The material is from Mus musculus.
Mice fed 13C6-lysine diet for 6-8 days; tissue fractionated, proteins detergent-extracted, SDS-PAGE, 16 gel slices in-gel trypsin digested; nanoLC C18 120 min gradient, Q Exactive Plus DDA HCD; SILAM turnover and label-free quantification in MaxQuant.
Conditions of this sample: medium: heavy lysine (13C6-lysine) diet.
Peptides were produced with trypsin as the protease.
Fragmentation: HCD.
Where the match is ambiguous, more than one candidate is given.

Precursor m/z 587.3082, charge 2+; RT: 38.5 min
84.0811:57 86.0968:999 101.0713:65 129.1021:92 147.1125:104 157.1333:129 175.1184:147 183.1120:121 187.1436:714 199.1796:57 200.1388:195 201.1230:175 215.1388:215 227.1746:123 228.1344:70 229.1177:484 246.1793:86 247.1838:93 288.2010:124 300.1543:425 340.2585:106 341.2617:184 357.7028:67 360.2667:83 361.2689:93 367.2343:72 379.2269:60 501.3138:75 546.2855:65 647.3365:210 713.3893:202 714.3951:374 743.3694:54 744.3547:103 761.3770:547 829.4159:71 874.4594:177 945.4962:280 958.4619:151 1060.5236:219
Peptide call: IDALNTEELR - secure, 99%
Modified residues: none
Explained intensity: 56%
Bonds covered: 8 of 9
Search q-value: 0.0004
Protein: Oxidation resistance protein 1 (Oxr1, Q4KMM3)
Position in protein: 656-665
Organism: Mus musculus
Residues whose order the peaks leave open: none
Annotated peaks: imm(L/I) (86.0968), y1 (175.1184), int. LN-28 (200.1388), a2 (201.1230), int. LN (228.1344), b2 (229.1177), y2 (288.2010), b3 (300.1543), y4 (546.2855), y5 (647.3365), y6-18 (743.3694), y6-17 (744.3547), y6 (761.3770), y7 (874.4594), y8 (945.4962), y9 (1060.5236)